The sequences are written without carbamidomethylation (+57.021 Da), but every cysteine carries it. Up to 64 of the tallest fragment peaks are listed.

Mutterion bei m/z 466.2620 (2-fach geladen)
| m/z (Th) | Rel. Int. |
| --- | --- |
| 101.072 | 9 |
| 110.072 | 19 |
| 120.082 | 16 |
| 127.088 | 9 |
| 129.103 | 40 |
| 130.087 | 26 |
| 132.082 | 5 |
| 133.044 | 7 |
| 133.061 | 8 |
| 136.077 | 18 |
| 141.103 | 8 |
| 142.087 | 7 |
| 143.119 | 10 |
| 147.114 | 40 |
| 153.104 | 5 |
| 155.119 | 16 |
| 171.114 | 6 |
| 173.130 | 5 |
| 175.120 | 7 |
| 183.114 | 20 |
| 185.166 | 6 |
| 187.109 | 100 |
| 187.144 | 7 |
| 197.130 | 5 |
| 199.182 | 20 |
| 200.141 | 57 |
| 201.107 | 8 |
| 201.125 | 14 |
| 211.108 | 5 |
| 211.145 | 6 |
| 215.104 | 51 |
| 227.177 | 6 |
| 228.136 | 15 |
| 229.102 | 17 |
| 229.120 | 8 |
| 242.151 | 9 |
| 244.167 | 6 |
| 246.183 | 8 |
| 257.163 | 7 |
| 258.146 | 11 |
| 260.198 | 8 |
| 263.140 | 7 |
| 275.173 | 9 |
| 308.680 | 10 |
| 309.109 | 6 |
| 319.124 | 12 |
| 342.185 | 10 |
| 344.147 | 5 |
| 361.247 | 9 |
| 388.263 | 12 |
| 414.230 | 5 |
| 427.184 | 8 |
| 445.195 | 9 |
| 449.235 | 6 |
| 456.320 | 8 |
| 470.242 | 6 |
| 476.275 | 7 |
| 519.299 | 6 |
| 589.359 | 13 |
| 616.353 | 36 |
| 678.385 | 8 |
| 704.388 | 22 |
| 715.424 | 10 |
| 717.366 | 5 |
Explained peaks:
y1+ +K	147.114
y2+ +I	260.198
y3+ +T	361.247
y4+ +D	476.275
y5+ +L	589.359
y6+ +D	704.388
b2+ +NL	228.136
y1-H2O+	129.103
y1-NH3+	130.087
b2-NH3+	211.108
a2+	200.141
internal DLD	344.147
internal DLDT	445.195
Likeliest peptide: NLDLDTIK
Est. probability: 99%
Lower-ranked matches: none
Chemical formula: C40H70N10O15
Theoretical neutral mass: 930.5022 Da
Mass error: +7.8 ppm
Intensity explained: 29%
Bond coverage: 6 of 7
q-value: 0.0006
Protein match: Cic1p (CIC1, A0A1D8PPJ1)
Position in protein: 336-343
Protein's organism: Candida albicans
Precursor neutral mass: 930.509 Da
Order not fixed by the main ion series: N1-L2

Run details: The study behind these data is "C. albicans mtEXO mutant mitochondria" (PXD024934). The origin of the sample is Candida albicans. Sample details: material: isolated mitochondria; extract: FASP trypsin digest. The digestion used trypsin. The measurements used LTQ Orbitrap Elite as the mass spectrometer and HCD for fragmentation.